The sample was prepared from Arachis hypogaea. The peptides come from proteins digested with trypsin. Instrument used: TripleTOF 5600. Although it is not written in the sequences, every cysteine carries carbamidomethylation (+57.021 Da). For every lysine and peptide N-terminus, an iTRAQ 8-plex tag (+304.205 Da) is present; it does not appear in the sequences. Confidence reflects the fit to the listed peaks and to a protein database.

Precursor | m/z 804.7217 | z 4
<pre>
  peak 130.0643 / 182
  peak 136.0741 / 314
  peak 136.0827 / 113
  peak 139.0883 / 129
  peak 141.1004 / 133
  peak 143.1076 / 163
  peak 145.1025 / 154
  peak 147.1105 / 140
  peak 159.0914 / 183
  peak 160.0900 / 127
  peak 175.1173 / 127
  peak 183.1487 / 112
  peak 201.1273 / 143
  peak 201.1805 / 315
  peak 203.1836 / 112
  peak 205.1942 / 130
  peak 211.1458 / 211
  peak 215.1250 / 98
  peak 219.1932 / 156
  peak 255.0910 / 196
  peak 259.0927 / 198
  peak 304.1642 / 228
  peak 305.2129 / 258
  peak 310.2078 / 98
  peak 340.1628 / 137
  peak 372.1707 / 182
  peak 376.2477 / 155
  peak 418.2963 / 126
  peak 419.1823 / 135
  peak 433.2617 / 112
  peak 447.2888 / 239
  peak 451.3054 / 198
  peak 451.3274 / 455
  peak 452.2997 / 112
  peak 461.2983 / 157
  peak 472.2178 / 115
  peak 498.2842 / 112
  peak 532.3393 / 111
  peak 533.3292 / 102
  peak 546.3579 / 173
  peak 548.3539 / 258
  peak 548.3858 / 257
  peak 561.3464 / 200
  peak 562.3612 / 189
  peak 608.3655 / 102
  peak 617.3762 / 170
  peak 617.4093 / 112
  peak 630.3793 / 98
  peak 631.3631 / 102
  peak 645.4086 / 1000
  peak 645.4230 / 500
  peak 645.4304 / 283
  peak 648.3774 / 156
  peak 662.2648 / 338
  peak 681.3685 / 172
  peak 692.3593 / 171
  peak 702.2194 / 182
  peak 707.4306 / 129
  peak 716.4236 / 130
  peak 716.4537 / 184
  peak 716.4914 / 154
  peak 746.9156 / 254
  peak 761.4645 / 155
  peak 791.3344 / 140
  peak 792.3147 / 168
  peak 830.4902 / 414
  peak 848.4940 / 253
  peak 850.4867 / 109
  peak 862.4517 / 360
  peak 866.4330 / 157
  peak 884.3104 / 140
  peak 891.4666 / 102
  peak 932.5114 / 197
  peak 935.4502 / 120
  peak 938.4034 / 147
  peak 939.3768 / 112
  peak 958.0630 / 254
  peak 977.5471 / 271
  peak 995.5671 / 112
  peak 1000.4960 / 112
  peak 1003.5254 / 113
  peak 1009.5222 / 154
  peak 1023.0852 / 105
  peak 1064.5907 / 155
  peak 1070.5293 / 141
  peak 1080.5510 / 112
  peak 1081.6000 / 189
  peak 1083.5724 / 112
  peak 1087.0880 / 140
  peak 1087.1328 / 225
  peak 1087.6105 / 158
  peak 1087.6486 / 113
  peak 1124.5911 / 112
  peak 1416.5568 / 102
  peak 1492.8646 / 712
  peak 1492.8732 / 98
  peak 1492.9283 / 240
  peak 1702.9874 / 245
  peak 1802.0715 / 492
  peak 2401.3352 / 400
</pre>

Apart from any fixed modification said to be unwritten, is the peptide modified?
No, there is none to report.

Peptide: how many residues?
It contains 22 residues.

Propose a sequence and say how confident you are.
AAVAWEAGKPLVIEEVEVAPPK, 99%

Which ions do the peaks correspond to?
645.4230 is y3 | 1802.0715 is b12 | 2401.3352 is b17 | 305.2129 is tag ion | 1702.9874 is b11 | 447.2888 is b2 | 1087.1328 is b15^2+ | 932.5114 is b6 | 716.4537 is y4 | 159.0914 is imm. W | 546.3579 is b3 | 376.2477 is b1 | 1492.8732 is b9

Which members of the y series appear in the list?
y3 and y4.

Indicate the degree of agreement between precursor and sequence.
The theoretical value, m/z 804.7256, yields a relative error of -4.9 ppm.

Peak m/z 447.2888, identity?
The ion b2 gives the peak at m/z 447.2888; it corresponds to the first 2 residues (AA), charge 1+.

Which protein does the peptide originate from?
Alcohol dehydrogenase 1 (Ahy_A07g033904, A0A445CAE3), residues 13 to 34; the same sequence is also encoded elsewhere (other genes: 1).